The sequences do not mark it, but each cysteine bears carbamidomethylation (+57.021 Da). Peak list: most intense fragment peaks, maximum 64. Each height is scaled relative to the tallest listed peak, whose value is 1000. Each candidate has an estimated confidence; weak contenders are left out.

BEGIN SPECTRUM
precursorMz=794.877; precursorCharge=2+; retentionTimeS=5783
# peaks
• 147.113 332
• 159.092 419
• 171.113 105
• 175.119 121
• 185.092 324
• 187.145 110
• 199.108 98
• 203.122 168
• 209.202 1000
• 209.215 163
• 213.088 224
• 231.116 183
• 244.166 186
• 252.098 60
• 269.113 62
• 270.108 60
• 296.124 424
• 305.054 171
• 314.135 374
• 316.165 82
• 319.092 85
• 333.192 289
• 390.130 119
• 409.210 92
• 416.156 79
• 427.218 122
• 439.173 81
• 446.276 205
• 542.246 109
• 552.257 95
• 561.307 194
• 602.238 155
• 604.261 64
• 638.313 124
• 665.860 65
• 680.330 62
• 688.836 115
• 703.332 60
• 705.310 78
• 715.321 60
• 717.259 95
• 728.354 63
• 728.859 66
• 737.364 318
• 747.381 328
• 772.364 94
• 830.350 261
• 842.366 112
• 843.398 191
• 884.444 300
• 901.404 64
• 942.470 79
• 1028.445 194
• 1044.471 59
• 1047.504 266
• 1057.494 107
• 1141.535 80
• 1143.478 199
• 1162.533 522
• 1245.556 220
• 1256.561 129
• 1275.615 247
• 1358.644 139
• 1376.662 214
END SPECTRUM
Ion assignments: 147.113 (y1), 159.092 (imm W), 171.113 (int. PT-CO), 185.092 (a2), 199.108 (int. PT), 213.088 (b2), 296.124 (b3-H2O), 314.135 (b3), 316.165 (y2-NH3), 333.192 (y2), 409.210 (b4-H2O), 416.156 (int. DYH), 427.218 (b4), 439.173 (int. HWD), 446.276 (y3), 542.246 (b5), 552.257 (int. HWDL), 561.307 (y4), 602.238 (int. DYHW), 638.313 (y9++), 688.836 (y10++), 705.310 (b6), 728.354 (y11-H2O++), 728.859 (y11-H2O++ isotope), 737.364 (y11++), 747.381 (y5), 842.366 (b7), 884.444 (y6), 1028.445 (b8), 1047.504 (y7), 1143.478 (b9), 1162.533 (y8), 1256.561 (b10), 1275.615 (y9), 1358.644 (y10-H2O), 1376.662 (y10)
Top candidate: DPTLDYHWDLWK
Conf.: near certain, 99%
Modified residues: none | Monoisotopic mass: 1587.7358 Da | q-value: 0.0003 | Protein match: Cathepsin S (Ctss, O70370) | Location: 29-40 | Species: Mus musculus | Precursor neutral mass: 1587.739 Da | Residues the ladder does not order: none

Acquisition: The specimen is from Mus musculus. Sample details: material: cerebrospinal fluid. Proteins were digested with trypsin. Acquisition details: instrument Q Exactive HF, fragmentation HCD.